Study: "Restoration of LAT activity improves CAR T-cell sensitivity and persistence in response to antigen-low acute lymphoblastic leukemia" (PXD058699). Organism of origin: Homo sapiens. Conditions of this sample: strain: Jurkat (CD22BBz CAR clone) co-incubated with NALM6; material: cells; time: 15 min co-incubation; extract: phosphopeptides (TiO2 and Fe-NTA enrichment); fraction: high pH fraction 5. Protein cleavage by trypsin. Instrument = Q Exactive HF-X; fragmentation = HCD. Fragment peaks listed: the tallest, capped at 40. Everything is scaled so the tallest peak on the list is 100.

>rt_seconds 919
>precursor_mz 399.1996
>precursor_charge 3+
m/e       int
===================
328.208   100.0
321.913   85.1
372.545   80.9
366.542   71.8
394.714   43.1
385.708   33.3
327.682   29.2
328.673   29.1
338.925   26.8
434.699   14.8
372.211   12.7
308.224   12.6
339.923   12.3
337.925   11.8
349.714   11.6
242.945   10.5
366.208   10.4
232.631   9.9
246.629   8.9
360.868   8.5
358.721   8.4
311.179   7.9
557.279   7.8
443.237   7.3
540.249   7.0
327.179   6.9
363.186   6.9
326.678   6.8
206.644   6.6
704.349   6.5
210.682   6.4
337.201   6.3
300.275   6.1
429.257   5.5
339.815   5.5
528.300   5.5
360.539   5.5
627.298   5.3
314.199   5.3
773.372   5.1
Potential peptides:
#1 R(+6)R(+6)S(ph)FNDFR(+6) (99%)
Mods: a heavy SILAC label on R1, a heavy SILAC label on R2, phosphorylation on S3 and a heavy SILAC label on R8; Calculated monoisotopic mass: 1194.5793 Da; Matched intensity: 38%; Bond coverage: 4 of 7; Observed mass: 1194.577 Da; Residues whose order the peaks leave open: R1-S3, F7-R8
Labelled peaks:
b3++: 246.63
b2-NH3+: 308.22
y2-NH3+: 311.18
y2+: 328.21
prec-H3PO4+++: 366.54
b6-H3PO4++: 385.71
b6++: 434.70
y3+: 443.24
y4-NH3+: 540.25
y4+: 557.28
y5+: 704.35
y6-H3PO4+: 773.37